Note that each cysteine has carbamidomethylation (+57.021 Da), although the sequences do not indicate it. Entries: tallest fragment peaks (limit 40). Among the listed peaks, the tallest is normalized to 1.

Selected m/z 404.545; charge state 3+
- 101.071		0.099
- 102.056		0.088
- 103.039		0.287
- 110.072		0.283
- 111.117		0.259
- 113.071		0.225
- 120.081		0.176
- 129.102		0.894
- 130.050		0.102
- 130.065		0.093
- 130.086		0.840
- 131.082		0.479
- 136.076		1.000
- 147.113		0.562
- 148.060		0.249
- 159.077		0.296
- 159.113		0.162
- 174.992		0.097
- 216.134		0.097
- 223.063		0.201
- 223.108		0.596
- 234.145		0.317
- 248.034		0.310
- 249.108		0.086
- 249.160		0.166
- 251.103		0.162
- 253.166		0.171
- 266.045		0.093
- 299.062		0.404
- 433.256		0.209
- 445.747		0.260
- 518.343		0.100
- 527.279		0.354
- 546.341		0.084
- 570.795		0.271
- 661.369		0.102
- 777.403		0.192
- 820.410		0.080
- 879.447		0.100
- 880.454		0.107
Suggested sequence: ASYIRVCQSK (99%)
Mods: only the fixed ones
Chemical formula: C51H86N16O16S
Calculated mass: 1210.6128 Da
Bonds covered: 6 of 9
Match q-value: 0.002
Source protein: OCIA domain-containing protein 2 (Ociad2, Q9D8W7)
Peak annotations: {"y(1)": 147.11, "y(2)": 234.15, "y(6)": 777.40, "y(7)^2+": 445.75, "y(8)^2+": 527.28, "y(9)^2+": 570.80, "b(2)": 159.08, "y(1)-H2O": 129.10, "y(1)-NH3": 130.09, "y(2)-H2O": 216.13, "a(2)": 131.08, "SY-CO internal": 223.11, "SY internal": 251.10, "YIR internal": 433.26, "imm(Q)": 101.07, "imm(Y)": 136.08}

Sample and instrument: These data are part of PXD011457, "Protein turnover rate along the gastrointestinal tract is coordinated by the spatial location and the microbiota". The material is from Mus musculus. Sample details: fraction: SAX fraction pH 3. The peptides result from digestion with trypsin. Fragment ions were generated by HCD.